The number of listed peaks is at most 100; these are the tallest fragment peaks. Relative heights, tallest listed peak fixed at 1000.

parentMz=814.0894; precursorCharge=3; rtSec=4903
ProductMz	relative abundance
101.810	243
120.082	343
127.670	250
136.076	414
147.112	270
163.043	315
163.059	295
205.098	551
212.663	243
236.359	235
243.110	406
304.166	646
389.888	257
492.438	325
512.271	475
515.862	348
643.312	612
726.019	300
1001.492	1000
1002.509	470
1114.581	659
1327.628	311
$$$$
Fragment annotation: y1+ (147.11) | y4+ (512.27) | y5+ (643.31) | y9+ (1001.49) | y10+ (1114.58) | b2+ (205.10) | b3+ (304.17) | NQ internal (243.11) | imm. F (120.08) | imm. Y (136.08)
Sequence: FGVIYYDINQIISTAVMTYTK
Posterior probability: 90%
Formula: C114H174N24O33S; Backbone bonds with an ion: 7 of 20; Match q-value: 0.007; Precursor neutral mass: 2439.246 Da; Stretches of unproven order: F1-G2, I4-I11, S13-V16, T18-T20

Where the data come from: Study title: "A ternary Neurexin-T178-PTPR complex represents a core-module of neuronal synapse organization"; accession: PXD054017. The study covers Mus musculus and Rattus norvegicus. The digesting enzyme was trypsin.